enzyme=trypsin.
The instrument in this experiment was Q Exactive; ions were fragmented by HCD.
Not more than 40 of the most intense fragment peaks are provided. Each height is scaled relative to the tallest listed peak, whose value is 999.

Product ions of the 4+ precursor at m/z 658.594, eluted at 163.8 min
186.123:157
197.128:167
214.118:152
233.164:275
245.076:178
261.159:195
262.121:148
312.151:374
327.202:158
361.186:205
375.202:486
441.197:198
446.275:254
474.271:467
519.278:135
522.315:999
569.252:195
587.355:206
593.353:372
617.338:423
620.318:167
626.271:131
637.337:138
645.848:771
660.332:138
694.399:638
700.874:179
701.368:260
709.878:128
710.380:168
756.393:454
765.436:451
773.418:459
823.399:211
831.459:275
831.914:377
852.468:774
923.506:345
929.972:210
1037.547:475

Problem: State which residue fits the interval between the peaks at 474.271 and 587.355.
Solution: Between the peaks lies a gap of 113.084, matching leucine or isoleucine (L/I), for which the residue mass is 113.084.

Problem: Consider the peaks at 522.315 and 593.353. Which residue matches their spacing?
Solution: With a residue mass of 71.037, alanine (A) matches the gap of 71.038.

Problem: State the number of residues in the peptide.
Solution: 25 residues.

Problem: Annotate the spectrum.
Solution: int. NV-CO = 186.123, int. PV = 197.128, int. NV = 214.118, a2 = 233.164, int. DE = 245.076, b2 = 261.159, int. FN = 262.121, int. NVL = 327.202, int. FNV = 361.186, b3 = 375.202, int. EPVD = 441.197, a4 = 446.275, b4 = 474.271, y10(2+) = 519.278, y4 = 522.315, int. PVDEQ = 569.252, b5 = 587.355, y5 = 593.353, y12(2+) = 617.338, y18(3+) = 620.318, y13-NH3(2+) = 637.337, y13(2+) = 645.848, y6 = 694.399, y14-H2O(2+) = 700.874, y14-NH3(2+) = 701.368, y14(2+) = 709.878, y14(2+) isotope = 710.380, b7-NH3 = 756.393, y7 = 765.436, b7 = 773.418, y16-NH3(2+) = 823.399, y16(2+) = 831.914, y8 = 852.468, y9 = 923.506, y18(2+) = 929.972, y10 = 1037.547

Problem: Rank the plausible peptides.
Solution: IFNVLGEPVDEQGPVNASATAPIHR
Confidence in the match: 99%
Other possibilities: -

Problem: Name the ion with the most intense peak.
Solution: The peak at m/z 522.315 comes from y4, that is, the last 4 residues (PIHR), charge 1+.

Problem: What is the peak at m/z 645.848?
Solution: Identity of m/z 645.848: y13(2+) - the last 13 residues (GPVNASATAPIHR), charge 2+.

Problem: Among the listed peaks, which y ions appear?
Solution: y4, y5, y6, y7, y8, y9, y10, y12, y13, y14, y16 and y18.